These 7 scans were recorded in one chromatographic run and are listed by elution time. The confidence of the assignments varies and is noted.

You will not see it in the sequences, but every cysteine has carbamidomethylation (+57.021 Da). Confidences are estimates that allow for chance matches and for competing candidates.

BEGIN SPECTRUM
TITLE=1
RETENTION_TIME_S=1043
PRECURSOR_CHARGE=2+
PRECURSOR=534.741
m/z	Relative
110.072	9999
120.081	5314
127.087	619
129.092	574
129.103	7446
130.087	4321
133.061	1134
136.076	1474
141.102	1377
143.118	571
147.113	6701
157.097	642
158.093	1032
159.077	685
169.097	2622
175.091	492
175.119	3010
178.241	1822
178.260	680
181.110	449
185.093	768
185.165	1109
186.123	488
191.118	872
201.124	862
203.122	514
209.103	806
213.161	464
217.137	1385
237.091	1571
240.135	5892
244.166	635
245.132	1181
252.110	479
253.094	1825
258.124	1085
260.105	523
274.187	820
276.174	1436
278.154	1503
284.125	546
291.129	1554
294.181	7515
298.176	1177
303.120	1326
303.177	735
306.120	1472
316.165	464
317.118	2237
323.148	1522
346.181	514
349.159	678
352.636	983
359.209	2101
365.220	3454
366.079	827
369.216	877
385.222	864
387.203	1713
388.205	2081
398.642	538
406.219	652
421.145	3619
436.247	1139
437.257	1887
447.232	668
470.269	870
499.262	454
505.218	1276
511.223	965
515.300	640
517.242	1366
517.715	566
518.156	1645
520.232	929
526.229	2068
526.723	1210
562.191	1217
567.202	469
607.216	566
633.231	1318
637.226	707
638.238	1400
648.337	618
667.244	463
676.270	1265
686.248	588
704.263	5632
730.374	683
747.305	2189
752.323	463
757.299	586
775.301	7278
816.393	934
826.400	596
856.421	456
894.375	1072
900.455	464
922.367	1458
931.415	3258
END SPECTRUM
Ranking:
1. HDAD[Dehydrated]DPAAFK, probability 85%
Modified residues: dehydration on D4
Assigned peaks: {"H immonium": 110.07, "y2+": 294.18, "y1-H2O+": 129.10, "b8+": 775.30, "y1+": 147.11, "int(PAA)": 240.14, "b7+": 704.26, "F immonium": 120.08, "y1-NH3+": 130.09, "b4+": 421.15, "y3+": 365.22, "y9+": 931.42, "int(PA)": 169.10, "b6++": 317.12, "a8+": 747.31, "precursor-NH3++": 526.23, "b2+": 253.09, "int(PAAF)": 387.20, "b5-H2O+": 518.16, "b3-H2O+": 306.12, "b9+": 922.37, "int(PA-CO)": 141.10, "b6+": 633.23, "a7+": 676.27, "a9+": 894.38, "b7++": 352.64, "y8+": 816.39, "y6+": 648.34, "b7-H2O+": 686.25, "b8-H2O+": 757.30, "int(DPA)": 284.13}

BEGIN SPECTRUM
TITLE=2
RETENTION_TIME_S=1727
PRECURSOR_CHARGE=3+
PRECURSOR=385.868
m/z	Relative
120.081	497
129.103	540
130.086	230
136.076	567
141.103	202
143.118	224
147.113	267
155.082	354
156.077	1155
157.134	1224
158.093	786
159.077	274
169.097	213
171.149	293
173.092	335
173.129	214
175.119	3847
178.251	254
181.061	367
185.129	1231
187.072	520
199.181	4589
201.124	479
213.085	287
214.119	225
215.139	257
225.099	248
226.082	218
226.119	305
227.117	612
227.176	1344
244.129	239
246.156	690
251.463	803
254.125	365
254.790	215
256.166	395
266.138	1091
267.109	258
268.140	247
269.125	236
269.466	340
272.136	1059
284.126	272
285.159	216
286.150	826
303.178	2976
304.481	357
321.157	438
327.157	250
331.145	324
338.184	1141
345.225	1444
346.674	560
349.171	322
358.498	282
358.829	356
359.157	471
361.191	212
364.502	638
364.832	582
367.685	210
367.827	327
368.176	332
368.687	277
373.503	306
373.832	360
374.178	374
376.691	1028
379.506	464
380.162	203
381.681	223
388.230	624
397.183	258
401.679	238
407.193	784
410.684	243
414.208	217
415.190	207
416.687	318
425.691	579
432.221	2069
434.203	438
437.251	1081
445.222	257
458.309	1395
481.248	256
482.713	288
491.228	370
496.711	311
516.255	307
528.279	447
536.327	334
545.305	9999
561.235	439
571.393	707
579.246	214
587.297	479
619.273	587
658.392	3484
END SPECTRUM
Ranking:
1. KDYPDVVYR via the M+1 peak, probability 85%
Modified residues: none | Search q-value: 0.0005
Assigned peaks: {"y1+": 175.12, "y2+": 338.18, "y3+": 437.25, "y1-NH3+": 158.09, "b3+": 407.19, "b5+": 619.27, "Y immonium": 136.08, "y2-NH3+": 321.16, "b2-H2O+": 226.12, "b2+": 244.13}

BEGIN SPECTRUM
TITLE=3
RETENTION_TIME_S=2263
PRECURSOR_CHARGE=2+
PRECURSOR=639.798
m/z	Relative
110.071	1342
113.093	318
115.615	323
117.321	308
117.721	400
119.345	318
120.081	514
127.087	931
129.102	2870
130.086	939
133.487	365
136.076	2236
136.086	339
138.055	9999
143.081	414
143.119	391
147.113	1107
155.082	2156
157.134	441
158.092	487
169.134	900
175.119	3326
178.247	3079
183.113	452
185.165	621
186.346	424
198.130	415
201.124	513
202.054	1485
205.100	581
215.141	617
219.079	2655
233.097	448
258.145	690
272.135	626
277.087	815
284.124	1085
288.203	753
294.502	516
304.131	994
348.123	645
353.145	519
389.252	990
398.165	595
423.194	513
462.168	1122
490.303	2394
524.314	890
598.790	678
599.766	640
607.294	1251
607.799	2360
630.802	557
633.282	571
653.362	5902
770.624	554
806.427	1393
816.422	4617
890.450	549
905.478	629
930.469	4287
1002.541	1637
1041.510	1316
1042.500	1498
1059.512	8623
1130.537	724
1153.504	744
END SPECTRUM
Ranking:
1. AM[Oxidation]ENYYTTIR via the M+1 peak, probability 99%
Modified residues: oxidation on M2 | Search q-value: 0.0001
Assigned peaks: {"y8+": 1059.51, "y5+": 653.36, "y6+": 816.42, "y7+": 930.47, "y1+": 175.12, "b2+": 219.08, "y4+": 490.30, "precursor-CH4SO++ M+1": 607.80, "Y immonium": 136.08, "b2-CH4SO+": 155.08, "y8-H2O+": 1041.51, "precursor-CH4SO++": 607.29, "b4+": 462.17, "b3-CH4SO+": 284.12, "y3+": 389.25, "int(M[Oxidation]E)": 277.09, "y2+": 288.20, "b3+": 348.12, "int(TI)": 215.14, "b4-CH4SO+": 398.17, "y1-NH3+": 158.09}

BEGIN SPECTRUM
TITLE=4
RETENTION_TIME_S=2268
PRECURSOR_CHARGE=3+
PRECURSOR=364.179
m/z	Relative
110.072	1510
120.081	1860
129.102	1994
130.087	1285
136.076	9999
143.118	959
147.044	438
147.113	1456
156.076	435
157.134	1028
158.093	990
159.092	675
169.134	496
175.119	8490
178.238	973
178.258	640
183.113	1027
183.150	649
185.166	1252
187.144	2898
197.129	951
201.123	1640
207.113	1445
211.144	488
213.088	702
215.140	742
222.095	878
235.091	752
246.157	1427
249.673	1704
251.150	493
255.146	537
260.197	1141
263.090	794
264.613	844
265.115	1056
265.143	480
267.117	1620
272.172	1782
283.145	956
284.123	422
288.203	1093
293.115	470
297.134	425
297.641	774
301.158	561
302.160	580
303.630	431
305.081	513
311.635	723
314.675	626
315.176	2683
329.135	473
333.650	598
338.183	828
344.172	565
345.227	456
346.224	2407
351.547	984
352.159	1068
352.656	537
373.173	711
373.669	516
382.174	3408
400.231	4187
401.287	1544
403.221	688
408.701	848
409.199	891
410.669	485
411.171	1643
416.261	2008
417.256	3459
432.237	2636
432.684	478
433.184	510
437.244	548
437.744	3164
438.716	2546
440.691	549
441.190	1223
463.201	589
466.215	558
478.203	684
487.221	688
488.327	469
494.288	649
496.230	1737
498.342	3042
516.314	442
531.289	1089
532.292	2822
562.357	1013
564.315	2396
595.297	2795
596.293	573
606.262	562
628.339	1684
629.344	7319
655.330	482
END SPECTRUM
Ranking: no peptide assigned

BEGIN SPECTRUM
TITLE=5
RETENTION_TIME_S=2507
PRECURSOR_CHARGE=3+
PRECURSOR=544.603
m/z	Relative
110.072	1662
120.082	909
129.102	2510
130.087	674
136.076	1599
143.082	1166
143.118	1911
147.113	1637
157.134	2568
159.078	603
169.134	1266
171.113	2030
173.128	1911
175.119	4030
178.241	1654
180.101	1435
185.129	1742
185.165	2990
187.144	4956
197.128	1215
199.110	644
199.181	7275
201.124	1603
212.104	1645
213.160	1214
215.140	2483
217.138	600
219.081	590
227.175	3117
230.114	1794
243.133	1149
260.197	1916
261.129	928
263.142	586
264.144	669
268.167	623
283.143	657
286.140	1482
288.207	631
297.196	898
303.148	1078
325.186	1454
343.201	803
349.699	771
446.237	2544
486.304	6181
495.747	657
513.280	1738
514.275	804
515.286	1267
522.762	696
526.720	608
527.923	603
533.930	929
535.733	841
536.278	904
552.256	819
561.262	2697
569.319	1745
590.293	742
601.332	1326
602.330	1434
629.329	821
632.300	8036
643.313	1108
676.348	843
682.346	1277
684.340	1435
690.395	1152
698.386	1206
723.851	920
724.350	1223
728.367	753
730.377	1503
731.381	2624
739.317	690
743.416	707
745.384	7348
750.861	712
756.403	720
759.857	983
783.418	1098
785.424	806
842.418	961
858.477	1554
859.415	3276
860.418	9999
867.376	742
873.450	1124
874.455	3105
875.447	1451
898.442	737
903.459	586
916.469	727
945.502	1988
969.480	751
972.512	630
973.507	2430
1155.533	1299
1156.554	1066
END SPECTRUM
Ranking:
1. TILM[Oxidation]ADADVDGSHIR via the M+2 peak, probability 90%
Modified residues: oxidation on M4 | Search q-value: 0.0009
Assigned peaks: {"a2+": 187.14, "y1+": 175.12, "b2+": 215.14, "y5+": 569.32, "H immonium": 110.07, "y6+": 684.34, "y11+": 1155.53, "b2-H2O+": 197.13, "b6-H2O+": 643.31, "y7+": 783.42, "y9+": 969.48, "y8+": 898.44, "y2+": 288.21}

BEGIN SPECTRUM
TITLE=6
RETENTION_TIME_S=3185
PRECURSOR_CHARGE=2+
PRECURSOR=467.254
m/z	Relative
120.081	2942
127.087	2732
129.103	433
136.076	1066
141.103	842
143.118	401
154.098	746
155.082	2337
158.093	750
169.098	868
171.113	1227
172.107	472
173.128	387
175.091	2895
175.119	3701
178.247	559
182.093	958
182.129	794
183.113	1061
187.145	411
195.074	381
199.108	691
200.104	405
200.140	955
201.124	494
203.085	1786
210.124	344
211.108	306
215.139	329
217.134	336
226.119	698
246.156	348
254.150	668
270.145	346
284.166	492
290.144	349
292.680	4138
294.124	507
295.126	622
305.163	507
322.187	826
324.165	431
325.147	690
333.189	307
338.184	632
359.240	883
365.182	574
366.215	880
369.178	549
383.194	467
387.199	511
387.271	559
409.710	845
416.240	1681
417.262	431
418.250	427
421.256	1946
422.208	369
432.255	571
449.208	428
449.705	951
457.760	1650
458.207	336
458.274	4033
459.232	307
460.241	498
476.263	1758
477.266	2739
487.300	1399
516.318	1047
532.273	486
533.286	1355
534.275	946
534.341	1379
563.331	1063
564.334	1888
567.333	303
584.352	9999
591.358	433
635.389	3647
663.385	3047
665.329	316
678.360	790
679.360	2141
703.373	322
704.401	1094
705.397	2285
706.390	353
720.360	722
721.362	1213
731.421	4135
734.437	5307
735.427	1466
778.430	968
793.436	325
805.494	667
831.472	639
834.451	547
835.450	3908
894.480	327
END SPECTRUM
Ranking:
1. AMFPQIAR, probability 99%
Modified residues: none | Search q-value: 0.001
Assigned peaks: {"y5+": 584.35, "y5++": 292.68, "y6+": 731.42, "y1+": 175.12, "F immonium": 120.08, "a2+": 175.09, "b2+": 203.09, "y4+": 487.30, "y3+": 359.24, "y6++": 366.22, "y1-NH3+": 158.09, "y5-NH3++": 284.17, "y2+": 246.16}

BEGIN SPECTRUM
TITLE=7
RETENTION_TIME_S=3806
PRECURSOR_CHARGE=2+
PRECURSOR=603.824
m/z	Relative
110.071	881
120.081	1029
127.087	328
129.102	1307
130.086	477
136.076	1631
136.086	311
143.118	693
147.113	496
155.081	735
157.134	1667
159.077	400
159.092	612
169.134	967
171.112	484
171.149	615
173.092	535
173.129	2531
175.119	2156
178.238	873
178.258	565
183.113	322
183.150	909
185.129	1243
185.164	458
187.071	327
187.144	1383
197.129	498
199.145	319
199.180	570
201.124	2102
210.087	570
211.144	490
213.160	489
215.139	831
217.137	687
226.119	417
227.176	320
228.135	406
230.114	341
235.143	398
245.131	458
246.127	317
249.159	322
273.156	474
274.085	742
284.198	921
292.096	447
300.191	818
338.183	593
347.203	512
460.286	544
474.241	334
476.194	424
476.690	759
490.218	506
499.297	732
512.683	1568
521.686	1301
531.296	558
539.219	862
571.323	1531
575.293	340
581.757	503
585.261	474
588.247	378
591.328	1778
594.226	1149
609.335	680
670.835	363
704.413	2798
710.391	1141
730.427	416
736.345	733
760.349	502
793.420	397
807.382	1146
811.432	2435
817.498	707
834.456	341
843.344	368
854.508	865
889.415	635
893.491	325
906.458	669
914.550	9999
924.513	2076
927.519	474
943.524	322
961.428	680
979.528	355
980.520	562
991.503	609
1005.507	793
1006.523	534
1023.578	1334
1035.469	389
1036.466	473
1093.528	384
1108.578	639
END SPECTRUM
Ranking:
1. GSM[Oxidation]PILMLTAR via the M+1 peak, probability 99%
Modified residues: oxidation on M3 | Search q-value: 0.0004
Assigned peaks: {"y8+": 914.55, "y6+": 704.41, "y1+": 175.12, "y5+": 591.33, "precursor-CH4SO++": 571.32, "b3-H2O+": 274.09, "y9-CH4SO++": 499.30, "y7+": 817.50, "y9++": 531.30, "y4+": 460.29, "y3+": 347.20, "b3+": 292.10}

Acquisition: The biological material was derived from Moorella thermoacetica ATCC 39073. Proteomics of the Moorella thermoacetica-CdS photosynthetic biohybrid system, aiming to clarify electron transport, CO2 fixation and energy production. Sample details: strain: ATCC 39073. Protein cleavage by trypsin. Acquisition details: instrument Orbitrap Fusion Lumos, fragmentation HCD.